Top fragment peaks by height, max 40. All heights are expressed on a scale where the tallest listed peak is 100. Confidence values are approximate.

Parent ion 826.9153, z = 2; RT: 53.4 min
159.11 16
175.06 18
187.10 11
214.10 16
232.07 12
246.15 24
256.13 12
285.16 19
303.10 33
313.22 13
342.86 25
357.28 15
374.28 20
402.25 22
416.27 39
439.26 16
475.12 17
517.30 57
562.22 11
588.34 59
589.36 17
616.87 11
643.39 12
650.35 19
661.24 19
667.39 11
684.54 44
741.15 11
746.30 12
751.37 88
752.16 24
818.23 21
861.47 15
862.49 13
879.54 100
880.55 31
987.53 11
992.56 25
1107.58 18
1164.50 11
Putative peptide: VSSGASGDIQYATGLAR, 99%
Elemental formula: C69H113N21O26
Calculated mass: 1651.8166 Da
Share of listed intensity explained: 69%
Bonds covered: 11 of 16
From protein: ATP-dependent zinc metalloprotease FtsH (ftsH, A0A147IT73)
Residues: 505-521
Measured neutral mass: 1651.816 Da
Stretches of unproven order: V1-S2, S3-A5, G14-A16
What each peak is:
175.06: y1 +R
416.27: y4 +GLA
517.30: y5 +T
588.34: y6 +A
751.37: y7 +Y
879.54: y8 +Q
992.56: y9 +I
1107.58: y10 +D
1164.50: y11 +G
187.10: b2 +VS
402.25: b5 +SGA
661.24: b8 +SGD
861.47: y8-18
256.13: b3-18
313.22: b4-18
159.11: a2
303.10: a4
374.28: a5
246.15: y2 or a3
818.23: prec-18^2+
589.36: y6 M+1
880.55: y8 M+1

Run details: Species in the dataset: Rhizobium sp. Leaf68 and Sphingomonas sp. Leaf257. Cleaved with trypsin. Spectra were recorded on Orbitrap Fusion using HCD fragmentation. Fragment tolerance: 0.5 m/z.